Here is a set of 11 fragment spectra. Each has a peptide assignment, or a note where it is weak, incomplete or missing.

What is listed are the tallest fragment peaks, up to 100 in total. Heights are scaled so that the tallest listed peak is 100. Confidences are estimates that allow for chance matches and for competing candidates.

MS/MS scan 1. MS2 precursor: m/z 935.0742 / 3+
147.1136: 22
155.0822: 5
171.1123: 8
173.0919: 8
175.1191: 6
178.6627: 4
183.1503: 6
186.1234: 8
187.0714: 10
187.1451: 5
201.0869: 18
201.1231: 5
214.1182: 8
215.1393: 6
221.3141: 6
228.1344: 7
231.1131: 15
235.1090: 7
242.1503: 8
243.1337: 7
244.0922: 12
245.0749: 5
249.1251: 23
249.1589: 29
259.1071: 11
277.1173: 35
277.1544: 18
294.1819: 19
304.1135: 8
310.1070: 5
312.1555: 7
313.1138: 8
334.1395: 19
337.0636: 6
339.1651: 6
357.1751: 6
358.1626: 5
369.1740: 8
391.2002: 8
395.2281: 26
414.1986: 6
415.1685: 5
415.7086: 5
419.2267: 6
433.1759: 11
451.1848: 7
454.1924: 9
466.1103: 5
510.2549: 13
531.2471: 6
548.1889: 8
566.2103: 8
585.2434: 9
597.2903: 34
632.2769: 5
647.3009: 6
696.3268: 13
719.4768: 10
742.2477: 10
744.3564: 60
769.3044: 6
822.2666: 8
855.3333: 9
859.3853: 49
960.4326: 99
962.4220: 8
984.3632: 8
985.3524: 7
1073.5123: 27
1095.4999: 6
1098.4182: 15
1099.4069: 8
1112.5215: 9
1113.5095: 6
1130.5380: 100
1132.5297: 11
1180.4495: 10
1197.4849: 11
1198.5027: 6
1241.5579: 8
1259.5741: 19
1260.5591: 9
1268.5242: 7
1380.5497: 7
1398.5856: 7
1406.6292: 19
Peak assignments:
* 147.11 = y1 +K
* 294.18 = y2 +F
* 395.23 = y3 +T
* 510.25 = y4 +D
* 597.29 = y5 +S
* 744.36 = y6 +F
* 859.39 = y7 +D
* 960.43 = y8 +T
* 1073.51 = y9 +L
* 1130.54 = y10 +G
* 1259.57 = y11 +E
* 1406.63 = y12 +F
* 277.15 = b2 +IY
* 391.20 = b3 +N
* 742.25 = b5 +C[+119.0041]E
* 855.33 = b6 +L
* 984.36 = b7 +E
* 1098.42 = b8 +N
* 1197.48 = b9 +V
* 1268.52 = b10 +A
* 1112.52 = y10-H2O
* 1113.51 = y10-NH3
* 1241.56 = y11-H2O
* 1198.50 = y20-NH3++
* 1180.45 = b9-NH3
* 1380.55 = b11-NH3
* 249.16 = a2
* 171.11 = int. VA
* 173.09 = int. AE-CO
* 186.12 = int. NV-CO
* 187.07 = int. EG
* 187.15 = int. LT-CO
* 201.09 = int. AE
* 214.12 = int. NV
* 215.14 = int. LT
* 231.11 = int. TF-H2O
* 235.11 = int. FS
* 243.13 = int. EL
* 244.09 = int. EN
* 249.13 = int. TF
* 259.11 = int. EF-H2O
* 277.12 = int. EF
* 304.11 = int. SDT
* 334.14 = int. FEG
* 337.06 = int. NC[+119.0041]
* 339.17 = int. LEN-H2O
* 357.18 = int. LEN
* 414.20 = int. ENVA
* 451.18 = int. TDFS
Best candidate: IYNC[+119.0041]ELENVAEFEGLTDFSDTFK [possible, 40%]

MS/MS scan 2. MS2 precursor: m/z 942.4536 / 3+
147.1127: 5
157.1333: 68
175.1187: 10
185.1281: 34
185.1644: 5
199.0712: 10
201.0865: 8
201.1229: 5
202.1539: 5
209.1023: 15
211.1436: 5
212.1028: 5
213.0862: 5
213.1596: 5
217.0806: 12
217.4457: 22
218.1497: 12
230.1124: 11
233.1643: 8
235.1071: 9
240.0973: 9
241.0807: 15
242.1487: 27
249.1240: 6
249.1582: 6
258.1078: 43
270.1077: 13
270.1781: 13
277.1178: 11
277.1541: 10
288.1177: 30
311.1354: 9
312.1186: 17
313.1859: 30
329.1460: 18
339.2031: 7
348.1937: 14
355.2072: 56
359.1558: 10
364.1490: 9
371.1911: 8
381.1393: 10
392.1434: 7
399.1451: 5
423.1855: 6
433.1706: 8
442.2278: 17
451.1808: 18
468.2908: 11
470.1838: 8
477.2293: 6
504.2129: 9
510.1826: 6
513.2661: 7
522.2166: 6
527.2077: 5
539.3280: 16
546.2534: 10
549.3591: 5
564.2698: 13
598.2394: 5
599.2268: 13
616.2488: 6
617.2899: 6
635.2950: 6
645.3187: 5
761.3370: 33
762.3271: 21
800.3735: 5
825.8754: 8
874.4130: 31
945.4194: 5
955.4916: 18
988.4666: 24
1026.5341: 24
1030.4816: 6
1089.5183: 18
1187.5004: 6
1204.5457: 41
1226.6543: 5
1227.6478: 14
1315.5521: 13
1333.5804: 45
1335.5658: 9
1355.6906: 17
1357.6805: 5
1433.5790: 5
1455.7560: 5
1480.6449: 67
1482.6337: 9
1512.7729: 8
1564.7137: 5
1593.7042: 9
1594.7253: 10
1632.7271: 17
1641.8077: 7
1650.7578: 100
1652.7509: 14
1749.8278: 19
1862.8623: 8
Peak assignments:
* 147.11 = y1 +K
* 1089.52 = y10
* 1204.55 = y11 +D
* 1749.83 = y16
* 800.37 = b7
* 359.16 = y4-NH3
* 1187.50 = y11-NH3
* 945.42 = b8-H2O
Best candidate: LGGTK[+100.0160]QDYLM[+15.9949]LATLDENEEVIDGGK [unlikely, 35%]

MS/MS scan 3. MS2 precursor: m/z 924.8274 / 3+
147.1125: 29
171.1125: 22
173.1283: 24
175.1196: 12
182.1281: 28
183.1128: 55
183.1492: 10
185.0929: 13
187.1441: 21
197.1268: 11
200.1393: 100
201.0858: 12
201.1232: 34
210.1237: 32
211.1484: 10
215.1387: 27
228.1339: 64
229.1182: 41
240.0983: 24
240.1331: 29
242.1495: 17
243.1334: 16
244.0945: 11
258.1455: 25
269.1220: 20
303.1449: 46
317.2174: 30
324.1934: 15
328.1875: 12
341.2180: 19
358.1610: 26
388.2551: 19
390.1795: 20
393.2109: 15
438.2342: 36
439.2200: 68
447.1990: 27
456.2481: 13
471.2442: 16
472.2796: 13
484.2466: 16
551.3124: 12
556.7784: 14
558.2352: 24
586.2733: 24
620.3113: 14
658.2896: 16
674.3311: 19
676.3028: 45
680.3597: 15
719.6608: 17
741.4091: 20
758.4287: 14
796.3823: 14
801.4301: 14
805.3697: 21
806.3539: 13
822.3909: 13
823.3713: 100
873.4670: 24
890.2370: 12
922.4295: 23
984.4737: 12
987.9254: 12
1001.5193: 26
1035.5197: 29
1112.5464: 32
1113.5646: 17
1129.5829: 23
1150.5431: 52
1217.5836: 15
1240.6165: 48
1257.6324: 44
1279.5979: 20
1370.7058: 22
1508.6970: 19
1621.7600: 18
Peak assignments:
* 147.11 = y1 +K
* 317.22 = y3 +GL
* 388.26 = y4 +A
* 758.43 = y7 +QEL
* 873.47 = y8 +D
* 1001.52 = y9 +Q
* 1129.58 = y10 +Q
* 1257.63 = y11 +Q
* 1370.71 = y12 +I
* 171.11 = b2 +VA
* 258.15 = b3 +S
* 472.28 = b5 +LT
* 801.43 = b8 +SEL
* 741.41 = y7-NH3
* 1112.55 = y10-NH3
* 556.78 = y10-NH3++
* 1240.62 = y11-NH3
* 620.31 = y11-H2O++
* 240.13 = b3-H2O
* 242.15 = int. LAG
Best candidate: VASLTSELTTLNATIQQQDQELAGLK [confident, 99%]
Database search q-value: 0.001
Residues the ladder does not order: V1-A2, L4-T5, S6-L8, T9-T14, Q20-L22, G24-L25

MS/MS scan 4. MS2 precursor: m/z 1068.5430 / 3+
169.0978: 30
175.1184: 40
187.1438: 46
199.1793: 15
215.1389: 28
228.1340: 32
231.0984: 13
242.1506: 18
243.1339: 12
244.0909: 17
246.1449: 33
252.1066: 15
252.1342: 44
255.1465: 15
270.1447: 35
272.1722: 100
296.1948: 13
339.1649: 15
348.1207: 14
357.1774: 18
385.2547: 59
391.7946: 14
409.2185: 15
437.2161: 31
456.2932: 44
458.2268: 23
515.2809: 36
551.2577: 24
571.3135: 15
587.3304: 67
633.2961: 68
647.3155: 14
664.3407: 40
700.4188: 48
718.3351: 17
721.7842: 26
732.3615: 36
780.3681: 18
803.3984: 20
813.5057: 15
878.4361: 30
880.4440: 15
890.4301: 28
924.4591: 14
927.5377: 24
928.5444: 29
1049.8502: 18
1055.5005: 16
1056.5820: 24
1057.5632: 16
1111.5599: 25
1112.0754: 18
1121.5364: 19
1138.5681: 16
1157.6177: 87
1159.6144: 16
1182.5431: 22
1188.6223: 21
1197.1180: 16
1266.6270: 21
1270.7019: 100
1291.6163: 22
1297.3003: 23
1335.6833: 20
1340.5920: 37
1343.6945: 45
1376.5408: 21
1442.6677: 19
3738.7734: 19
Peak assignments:
* 175.12 = y1 +R
* 272.17 = y2 +P
* 385.25 = y3 +L
* 456.29 = y4 +A
* 587.33 = y5 +M
* 700.42 = y6 +L
* 813.51 = y7 +L
* 927.54 = y8 +N
* 1056.58 = y9 +E
* 1157.62 = y10 +T
* 1270.70 = y11 +L
* 255.15 = y2-NH3
* 242.15 = int. AIG
* 339.16 = int. ENL-H2O
* 357.18 = int. ENL
* 458.23 = int. LTEN
* 928.54 = y8 isotope
Best candidate: LCEVTEAIGDCENLSELILTENLLMALPR with an M+1 precursor [probable, 90%]
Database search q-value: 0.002
Residues the ladder does not order: L1-I18

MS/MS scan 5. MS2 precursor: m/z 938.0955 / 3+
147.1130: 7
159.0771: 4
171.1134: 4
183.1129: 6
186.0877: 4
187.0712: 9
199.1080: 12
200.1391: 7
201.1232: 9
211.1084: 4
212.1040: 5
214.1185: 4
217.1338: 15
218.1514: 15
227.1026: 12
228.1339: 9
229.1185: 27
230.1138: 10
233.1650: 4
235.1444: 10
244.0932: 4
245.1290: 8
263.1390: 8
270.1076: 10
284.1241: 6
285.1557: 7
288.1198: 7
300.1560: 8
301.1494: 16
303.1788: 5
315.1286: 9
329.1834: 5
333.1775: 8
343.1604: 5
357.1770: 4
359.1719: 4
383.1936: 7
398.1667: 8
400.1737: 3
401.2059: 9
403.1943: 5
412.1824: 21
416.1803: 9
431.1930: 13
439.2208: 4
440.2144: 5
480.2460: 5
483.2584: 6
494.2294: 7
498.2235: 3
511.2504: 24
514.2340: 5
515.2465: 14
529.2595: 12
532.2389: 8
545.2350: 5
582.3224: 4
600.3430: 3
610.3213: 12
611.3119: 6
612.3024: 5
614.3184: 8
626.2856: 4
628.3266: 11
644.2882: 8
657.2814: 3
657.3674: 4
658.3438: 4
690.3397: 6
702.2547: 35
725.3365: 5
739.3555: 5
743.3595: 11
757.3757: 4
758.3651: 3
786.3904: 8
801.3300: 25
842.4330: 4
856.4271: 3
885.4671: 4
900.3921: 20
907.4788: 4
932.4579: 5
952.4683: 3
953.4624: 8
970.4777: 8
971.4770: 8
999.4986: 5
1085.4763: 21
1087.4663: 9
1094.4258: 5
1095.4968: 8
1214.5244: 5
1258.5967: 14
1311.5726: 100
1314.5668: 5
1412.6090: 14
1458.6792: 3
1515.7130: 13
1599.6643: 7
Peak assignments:
* 147.11 = y1 +K
* 218.15 = y2 +A
* 333.18 = y3 +D
* 480.25 = y4 +F
* 702.25 = y5 +C[+119.0041]
* 801.33 = y6 +V
* 900.39 = y7 +V
* 1085.48 = y9 +GQ
* 1214.52 = y10 +E
* 1311.57 = y11 +P
* 1412.61 = y12 +T
* 229.12 = b2 +ID
* 300.16 = b3 +A
* 401.21 = b4 +T
* 529.26 = b5 +Q
* 628.33 = b6 +V
* 757.38 = b7 +E
* 856.43 = b8 +V
* 970.48 = b9 +N
* 200.14 = y2-H2O
* 211.11 = b2-H2O
* 383.19 = b4-H2O
* 511.25 = b5-H2O
* 610.32 = b6-H2O
* 611.31 = b6-NH3
* 739.36 = b7-H2O
* 952.47 = b9-H2O
* 953.46 = b9-NH3
* 201.12 = a2
* 159.08 = int. DA-CO
* 171.11 = int. TP-CO
* 186.09 = int. GQ
* 187.07 = int. DA
* 199.11 = int. TP
* 212.10 = int. NP
* 214.12 = int. VN
* 217.13 = int. PF-CO
* 227.10 = int. PE
* 228.13 = int. QV
* 230.11 = int. TQ
* 245.13 = int. PF
* 270.11 = int. DAT-H2O
* 284.12 = int. PEG
* 285.16 = int. GQV
* 288.12 = int. DAT
* 301.15 = int. ATQ
* 315.13 = int. EGQ
* 329.18 = int. TQV
* 343.16 = int. EVN
* 357.18 = int. QVE
* 359.17 = int. NPF
* 412.18 = int. PEGQ
* 416.18 = int. DATQ
* 431.19 = int. PFGE
* 440.21 = int. EVNP
* 532.24 = int. PFGET
* 971.48 = b9 isotope
Best candidate: IDATQVEVNPFGETPEGQVVC[+119.0041]FDAK [possible, 40%]

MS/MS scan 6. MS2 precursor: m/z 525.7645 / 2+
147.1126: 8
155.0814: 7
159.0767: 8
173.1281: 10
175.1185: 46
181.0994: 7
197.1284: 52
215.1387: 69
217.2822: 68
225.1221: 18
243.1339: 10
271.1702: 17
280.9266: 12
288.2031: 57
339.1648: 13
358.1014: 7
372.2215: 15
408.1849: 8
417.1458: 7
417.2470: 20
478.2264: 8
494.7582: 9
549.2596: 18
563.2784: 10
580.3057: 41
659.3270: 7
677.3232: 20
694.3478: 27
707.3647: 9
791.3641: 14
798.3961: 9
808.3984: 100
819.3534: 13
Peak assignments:
* 175.12 = y1 +R
* 288.20 = y2 +I
* 417.25 = y3 +E
* 580.31 = y4 +Y
* 694.35 = y5 +N
* 808.40 = y6 +N
* 243.13 = b2 +EL
* 563.28 = y4-NH3
* 677.32 = y5-NH3
* 791.36 = y6-NH3
* 225.12 = b2-H2O
* 339.16 = b3-H2O
* 215.14 = a2
Best candidate: ELNNYEIR [confident, 99%]
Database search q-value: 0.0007
Residues the ladder does not order: E1-L2

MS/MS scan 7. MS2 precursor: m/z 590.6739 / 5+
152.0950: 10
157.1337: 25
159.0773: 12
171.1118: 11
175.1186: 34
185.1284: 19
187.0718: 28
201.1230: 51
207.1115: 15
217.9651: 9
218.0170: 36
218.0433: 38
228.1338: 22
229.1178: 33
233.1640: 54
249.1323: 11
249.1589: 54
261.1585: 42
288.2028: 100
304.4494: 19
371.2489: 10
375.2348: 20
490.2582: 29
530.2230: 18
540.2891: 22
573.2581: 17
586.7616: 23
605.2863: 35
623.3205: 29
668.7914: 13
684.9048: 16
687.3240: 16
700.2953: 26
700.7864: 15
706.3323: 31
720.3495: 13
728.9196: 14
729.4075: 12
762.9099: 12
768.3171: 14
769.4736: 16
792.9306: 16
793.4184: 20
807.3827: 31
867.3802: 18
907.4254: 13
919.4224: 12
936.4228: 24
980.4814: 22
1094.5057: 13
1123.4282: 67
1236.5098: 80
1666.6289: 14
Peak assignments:
* 175.12 = y1 +R
* 288.20 = y2 +L
* 540.29 = y4 +HD
* 687.32 = y5 +M[+15.9949]
* 1123.43 = y8 +DC[+119.0041]V
* 1236.51 = y9 +L
* 700.30 = y10++ +Y
* 229.12 = b2 +VE
* 768.32 = b7
* 867.38 = b8 +V
* 980.48 = b9 +I
* 201.12 = a2
Best candidate: VEESGEHVILGTGELYLDC[+119.0041]VM[+15.9949]HDLR [possible, 40%]

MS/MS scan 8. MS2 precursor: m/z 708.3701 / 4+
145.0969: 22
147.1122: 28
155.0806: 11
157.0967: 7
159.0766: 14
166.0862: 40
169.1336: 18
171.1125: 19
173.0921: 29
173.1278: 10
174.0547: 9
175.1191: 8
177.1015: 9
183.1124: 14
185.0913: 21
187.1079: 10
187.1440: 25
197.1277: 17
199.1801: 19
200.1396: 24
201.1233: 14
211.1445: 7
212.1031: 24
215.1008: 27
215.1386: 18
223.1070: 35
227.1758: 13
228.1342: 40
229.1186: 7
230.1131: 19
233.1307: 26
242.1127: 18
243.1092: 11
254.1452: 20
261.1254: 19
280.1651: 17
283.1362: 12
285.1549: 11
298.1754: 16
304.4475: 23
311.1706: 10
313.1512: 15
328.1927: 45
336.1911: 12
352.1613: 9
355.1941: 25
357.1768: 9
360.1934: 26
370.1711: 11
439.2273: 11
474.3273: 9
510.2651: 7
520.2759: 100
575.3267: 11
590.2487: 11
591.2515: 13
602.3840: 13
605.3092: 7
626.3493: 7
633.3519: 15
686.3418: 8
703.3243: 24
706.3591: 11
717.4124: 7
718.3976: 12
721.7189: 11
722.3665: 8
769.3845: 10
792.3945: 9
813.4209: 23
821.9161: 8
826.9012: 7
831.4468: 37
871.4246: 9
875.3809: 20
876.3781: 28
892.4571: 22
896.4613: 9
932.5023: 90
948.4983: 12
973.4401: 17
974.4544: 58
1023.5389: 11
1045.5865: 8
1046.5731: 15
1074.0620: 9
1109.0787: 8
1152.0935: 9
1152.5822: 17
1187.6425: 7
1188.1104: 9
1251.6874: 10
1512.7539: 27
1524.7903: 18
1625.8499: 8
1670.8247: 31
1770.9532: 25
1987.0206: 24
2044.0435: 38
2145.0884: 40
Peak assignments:
* 166.09 = y1 +F
* 223.11 = y2 +G
* 336.19 = y3 +L
* 520.28 = y5 +PS
* 633.35 = y6 +I
* 1770.95 = y16
* 1987.02 = y18 +SE
* 2044.04 = y19 +G
* 2145.09 = y20 +T
* 1152.09 = y22++ +SA
* 228.13 = b3 +GGL
* 285.15 = b4 +G
* 686.34 = b9
* 439.23 = b6-H2O
* 510.27 = b7-H2O
* 769.38 = b10-H2O
* 200.14 = a3
* 212.10 = int. GAT-H2O
* 230.11 = int. GAT
* 280.17 = int. IPS-H2O
* 298.18 = int. IPS
* 355.19 = int. PSLG
* 575.33 = int. PQVHI
Best candidate: GGLGATASATGSEGVNLHRPQVHIPSLGF [probable, 90%]
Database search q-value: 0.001
Residues the ladder does not order: G1-L3, A5-A7, S8-A9, S12-E13, G14-H23, P25-S26

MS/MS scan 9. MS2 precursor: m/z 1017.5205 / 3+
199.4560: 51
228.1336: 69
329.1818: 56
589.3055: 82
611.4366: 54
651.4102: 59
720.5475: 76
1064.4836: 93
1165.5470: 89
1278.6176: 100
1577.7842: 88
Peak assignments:
* 1165.55 = y21++
* 1278.62 = y23++ +IL
* 228.13 = b2 +NL
* 329.18 = int. LSQ
Best candidate: NLPGLILTSEHC[+71.0371]NEGVQLPLSSLSQDSK [possible, 60%]

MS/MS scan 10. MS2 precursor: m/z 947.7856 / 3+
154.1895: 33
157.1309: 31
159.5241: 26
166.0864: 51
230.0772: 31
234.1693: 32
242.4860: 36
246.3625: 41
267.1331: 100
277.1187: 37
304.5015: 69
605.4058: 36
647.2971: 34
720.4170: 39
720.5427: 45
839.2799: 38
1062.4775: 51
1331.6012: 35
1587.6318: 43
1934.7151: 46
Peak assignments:
* 166.09 = y1 +F
* 267.13 = y2 +T
* 1062.48 = b10
Best candidate: GVDNTFADELVELSTALEHQEYITF [possible, 60%]

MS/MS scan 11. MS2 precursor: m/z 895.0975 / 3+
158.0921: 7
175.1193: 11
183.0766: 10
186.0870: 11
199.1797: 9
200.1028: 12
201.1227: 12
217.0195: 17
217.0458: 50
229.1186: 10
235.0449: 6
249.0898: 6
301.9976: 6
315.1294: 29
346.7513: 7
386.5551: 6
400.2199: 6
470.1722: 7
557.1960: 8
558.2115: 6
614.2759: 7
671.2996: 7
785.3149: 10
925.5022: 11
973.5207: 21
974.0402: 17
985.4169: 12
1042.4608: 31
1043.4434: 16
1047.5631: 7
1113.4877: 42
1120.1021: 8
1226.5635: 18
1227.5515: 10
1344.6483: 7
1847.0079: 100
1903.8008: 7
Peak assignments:
* 470.17 = y3 +C[+119.0041]TK
* 557.20 = y4 +S
* 785.31 = y6 +LD
* 985.42 = y8 +SL
* 1042.46 = y9 +G
* 1113.49 = y10 +A
* 1226.56 = y11 +I
* 200.10 = b2 +AQ
* 315.13 = b3 +D
* 1344.65 = b14
* 183.08 = b2-NH3
* 1227.55 = b13-H2O
Best candidate: AQDIEAGDGTTSVVIIAGSLLDSC[+119.0041]TK [possible, 40%]

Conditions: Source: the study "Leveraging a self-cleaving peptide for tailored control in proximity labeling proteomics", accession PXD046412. In terms of species, the sample is from Homo sapiens. Proteins were subjected to digestion with trypsin. Instrument of acquisition: Q Exactive HF. Charge deconvolution was applied to those fragments whose charge was readable.